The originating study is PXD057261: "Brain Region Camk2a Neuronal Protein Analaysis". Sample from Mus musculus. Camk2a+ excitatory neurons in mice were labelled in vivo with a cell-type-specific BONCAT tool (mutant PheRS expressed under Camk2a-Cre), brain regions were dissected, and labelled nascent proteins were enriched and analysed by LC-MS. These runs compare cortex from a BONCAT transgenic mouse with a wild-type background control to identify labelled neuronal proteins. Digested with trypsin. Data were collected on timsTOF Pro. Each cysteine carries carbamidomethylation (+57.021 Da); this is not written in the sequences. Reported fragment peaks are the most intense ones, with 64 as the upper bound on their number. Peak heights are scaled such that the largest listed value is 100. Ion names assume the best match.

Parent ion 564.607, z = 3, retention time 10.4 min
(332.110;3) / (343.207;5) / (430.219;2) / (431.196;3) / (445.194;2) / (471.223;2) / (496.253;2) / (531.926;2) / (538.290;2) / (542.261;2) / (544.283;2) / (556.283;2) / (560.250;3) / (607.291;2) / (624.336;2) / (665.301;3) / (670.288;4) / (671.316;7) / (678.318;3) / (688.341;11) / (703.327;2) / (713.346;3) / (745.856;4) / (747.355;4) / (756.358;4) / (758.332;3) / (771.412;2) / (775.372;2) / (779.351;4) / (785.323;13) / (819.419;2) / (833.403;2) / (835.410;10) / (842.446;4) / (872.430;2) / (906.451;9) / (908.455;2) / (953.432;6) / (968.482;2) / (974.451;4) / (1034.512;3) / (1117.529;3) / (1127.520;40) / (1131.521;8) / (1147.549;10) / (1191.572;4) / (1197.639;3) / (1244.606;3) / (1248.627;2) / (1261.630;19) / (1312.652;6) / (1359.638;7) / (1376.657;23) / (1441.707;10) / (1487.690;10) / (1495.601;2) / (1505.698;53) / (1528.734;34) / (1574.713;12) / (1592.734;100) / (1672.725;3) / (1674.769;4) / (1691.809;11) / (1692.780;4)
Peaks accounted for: 560.250 -> y4, 688.341 -> y5 +K, 835.410 -> y6 +F, 906.451 -> y7 +A, 1034.512 -> y8 +Q, 1376.657 -> y11 +DLN, 1505.698 -> y12 +E, 1592.734 -> y13 +S, 496.253 -> y4-CH4SO, 671.316 -> y5-NH3, 771.412 -> y6-CH4SO, 842.446 -> y7-CH4SO, 1131.521 -> y9-NH3, 1197.639 -> y10-CH4SO, 1244.606 -> y10-NH3, 1359.638 -> y11-NH3, 1441.707 -> y12-CH4SO, 1487.690 -> y12-H2O, 1528.734 -> y13-CH4SO, 1574.713 -> y13-H2O, 1691.809 -> p, 332.110 -> int(SED), 445.194 -> int(SEDL)
Candidates, best first:
* VSEDLNQAFKEM[Oxidation]HK [99%]
Mods: oxidation on M12 | Explained intensity: 63% | Protein: Cullin-5 (Cul5, Q9D5V5) | Precursor neutral mass: 1690.799 Da | Order taken from the database: D4-N6, E11-K14